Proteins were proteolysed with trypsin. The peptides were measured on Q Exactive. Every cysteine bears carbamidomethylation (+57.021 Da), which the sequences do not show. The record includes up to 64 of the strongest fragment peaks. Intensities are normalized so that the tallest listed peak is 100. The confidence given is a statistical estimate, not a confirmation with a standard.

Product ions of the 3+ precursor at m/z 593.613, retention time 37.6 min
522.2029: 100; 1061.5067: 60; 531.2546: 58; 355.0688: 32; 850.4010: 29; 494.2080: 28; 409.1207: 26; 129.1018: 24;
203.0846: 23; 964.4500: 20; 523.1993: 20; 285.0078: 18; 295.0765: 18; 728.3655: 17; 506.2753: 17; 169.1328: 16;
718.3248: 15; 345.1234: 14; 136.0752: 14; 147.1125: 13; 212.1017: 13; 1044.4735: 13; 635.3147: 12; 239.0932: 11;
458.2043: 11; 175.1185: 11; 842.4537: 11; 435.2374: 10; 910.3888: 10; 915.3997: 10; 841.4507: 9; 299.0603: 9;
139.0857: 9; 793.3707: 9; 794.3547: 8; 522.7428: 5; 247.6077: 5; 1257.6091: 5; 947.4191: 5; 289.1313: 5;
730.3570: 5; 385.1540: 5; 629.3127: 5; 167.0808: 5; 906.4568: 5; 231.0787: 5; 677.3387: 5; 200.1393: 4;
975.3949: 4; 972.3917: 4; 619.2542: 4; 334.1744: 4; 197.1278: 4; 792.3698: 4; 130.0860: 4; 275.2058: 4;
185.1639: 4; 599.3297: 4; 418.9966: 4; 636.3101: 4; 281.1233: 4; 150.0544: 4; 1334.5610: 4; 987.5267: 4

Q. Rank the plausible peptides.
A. M(+15.99)M(+15.99)NIPVPNSQEACKK - 0.99

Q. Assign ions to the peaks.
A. 147.1125 = y1, 275.2058 = y2, 435.2374 = y3, 506.2753 = y4, 635.3147 = y5, 850.4010 = y7, 964.4500 = y8, 1061.5067 = y9, 531.2546 = y9^2, 1257.6091 = y11, 629.3127 = y11^2, 295.0765 = b2, 409.1207 = b3, 522.2029 = b4, 619.2542 = b5, 718.3248 = b6, 129.1018 = y1-H2O, 130.0860 = y1-NH3, 947.4191 = y8-NH3, 1044.4735 = y9-NH3, 522.7428 = y9-NH3^2, 677.3387 = y12-NH3^2, 231.0787 = b2-CH4SO, 345.1234 = b3-CH4SO, 458.2043 = b4-CH4SO, 494.2080 = a4, 169.1328 = PV-CO internal, 197.1278 = PV internal, 212.1017 = PN internal, 289.1313 = CK internal